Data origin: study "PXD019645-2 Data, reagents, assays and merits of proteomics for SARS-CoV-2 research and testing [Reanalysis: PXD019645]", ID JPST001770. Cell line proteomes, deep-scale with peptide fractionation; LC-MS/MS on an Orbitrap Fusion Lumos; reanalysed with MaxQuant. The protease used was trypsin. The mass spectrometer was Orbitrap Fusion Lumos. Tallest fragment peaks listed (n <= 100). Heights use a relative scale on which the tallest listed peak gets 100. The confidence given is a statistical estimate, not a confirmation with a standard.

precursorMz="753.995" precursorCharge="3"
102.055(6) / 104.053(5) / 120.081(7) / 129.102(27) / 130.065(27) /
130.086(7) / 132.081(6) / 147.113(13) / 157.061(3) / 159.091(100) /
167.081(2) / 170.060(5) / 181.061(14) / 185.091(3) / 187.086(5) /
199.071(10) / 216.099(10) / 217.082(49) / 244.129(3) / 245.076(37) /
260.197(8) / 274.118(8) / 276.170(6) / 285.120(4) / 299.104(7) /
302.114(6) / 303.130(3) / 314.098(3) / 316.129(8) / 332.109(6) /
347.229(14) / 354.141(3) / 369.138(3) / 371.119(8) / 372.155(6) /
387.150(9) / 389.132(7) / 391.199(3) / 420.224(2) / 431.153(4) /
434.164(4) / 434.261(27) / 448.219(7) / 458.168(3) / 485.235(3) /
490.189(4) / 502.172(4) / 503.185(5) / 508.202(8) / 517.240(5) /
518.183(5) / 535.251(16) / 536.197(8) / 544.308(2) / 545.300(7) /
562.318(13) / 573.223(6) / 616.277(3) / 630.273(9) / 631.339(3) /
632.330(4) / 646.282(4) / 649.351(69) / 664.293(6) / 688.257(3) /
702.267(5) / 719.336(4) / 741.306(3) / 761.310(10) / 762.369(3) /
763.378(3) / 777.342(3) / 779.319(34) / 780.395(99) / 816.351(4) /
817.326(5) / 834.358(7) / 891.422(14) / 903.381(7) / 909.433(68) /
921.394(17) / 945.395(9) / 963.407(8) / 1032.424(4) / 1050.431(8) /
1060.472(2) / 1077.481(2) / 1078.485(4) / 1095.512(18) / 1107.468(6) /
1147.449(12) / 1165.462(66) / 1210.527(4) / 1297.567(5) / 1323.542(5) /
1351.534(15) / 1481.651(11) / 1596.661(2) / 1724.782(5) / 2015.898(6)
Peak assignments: y1 +K (147.113) | y2 +I (260.197) | y3 +S (347.229) | y4 +S (434.261) | y5 +Q (562.318) | y6 +S (649.351) | y7 +M (780.395) | y8 +E (909.433) | y9 +W (1095.512) | y11 +SD (1297.567) | y13 +PS (1481.651) | y15 +KD (1724.782) | y18 +SGF (2015.898) | b2 +DE (245.076) | b3 +S (332.109) | b4 +G (389.132) | b5 +F (536.197) | b6 +K (664.293) | b7 +D (779.319) | b9 +PS (963.407) | b10 +S (1050.431) | b11 +D (1165.462) | b12 +W (1351.534) | y1-H2O (129.102) | y1-NH3 (130.086) | y5-H2O (544.308) | y6-H2O (631.339) | y6-NH3 (632.330) | y8-H2O (891.422) | y9-NH3 (1078.485) | b3-H2O (314.098) | b4-H2O (371.119) | b5-H2O (518.183) | b6-H2O (646.282) | b7-H2O (761.310) | b9-H2O (945.395) | b10-H2O (1032.424) | b11-H2O (1147.449) | a2 (217.082) | a5 (508.202) | a12 (1323.542) | int PS-H2O (167.081) | int PS (185.091) | int SQ (216.099) | int KD (244.129) | int DW-CO (274.118) | int FK (276.170) | int SQS-H2O (285.120) | int DW (302.114) | int SQS (303.130) | int WE (316.129) | int DPSS (387.150) | int FKD (391.199) | int SGFK (420.224) | int DWE (431.153) | int GFKD (448.219) | int PSSDWE (702.267) | imm. E (102.055) | imm. M (104.053) | imm. F (120.081) | imm. W (159.091)
Peptide call: DESGFKDPSSDWEMSQSSIK
Estimated probability: 99%
Close rivals: none
Modified residues: none; Theoretical neutral mass: 2258.9638 Da; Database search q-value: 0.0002; Order taken from the database: D1-E2, P8-S9